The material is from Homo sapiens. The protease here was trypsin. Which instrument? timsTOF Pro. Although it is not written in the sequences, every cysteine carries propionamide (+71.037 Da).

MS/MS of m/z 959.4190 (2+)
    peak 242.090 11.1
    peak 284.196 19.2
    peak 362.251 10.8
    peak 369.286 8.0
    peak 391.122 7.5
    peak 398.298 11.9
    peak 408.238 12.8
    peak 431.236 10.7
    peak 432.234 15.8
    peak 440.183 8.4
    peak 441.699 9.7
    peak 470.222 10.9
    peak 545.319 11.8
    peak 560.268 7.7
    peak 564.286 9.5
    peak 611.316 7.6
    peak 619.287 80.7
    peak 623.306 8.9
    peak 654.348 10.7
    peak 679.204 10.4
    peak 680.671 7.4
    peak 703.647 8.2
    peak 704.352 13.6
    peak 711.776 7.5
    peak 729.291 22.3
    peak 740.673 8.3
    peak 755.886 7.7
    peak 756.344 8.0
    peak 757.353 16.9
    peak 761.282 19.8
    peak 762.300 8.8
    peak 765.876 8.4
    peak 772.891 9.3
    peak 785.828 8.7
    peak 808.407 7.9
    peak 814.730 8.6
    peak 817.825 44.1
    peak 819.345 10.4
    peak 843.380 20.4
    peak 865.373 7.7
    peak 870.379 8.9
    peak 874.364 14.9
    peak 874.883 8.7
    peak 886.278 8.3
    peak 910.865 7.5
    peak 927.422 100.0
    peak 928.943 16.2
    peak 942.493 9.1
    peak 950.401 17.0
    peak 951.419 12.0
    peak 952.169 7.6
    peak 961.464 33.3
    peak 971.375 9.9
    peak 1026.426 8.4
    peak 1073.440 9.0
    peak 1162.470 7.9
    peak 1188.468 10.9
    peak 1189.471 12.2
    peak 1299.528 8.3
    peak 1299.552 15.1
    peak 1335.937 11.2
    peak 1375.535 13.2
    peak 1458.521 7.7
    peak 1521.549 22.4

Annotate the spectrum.
619.287 (y5); 756.344 (y6); 843.380 (y7); 1073.440 (y9); 1188.468 (y10); 1521.549 (y13); 761.282 (y13²⁺); 817.825 (y14²⁺); 874.364 (y15²⁺); 284.196 (b3); 1299.552 (b12); 785.828 (y14-CH4SO²⁺); 865.373 (y15-H2O²⁺); 927.422 (p-CH4SO²⁺); 950.401 (p-H2O²⁺); 1189.471 (y10 13C)

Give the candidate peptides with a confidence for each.
GIIIM[Oxidation]GEDDDSHPSEMR (very high)

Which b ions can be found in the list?
b3 and b12.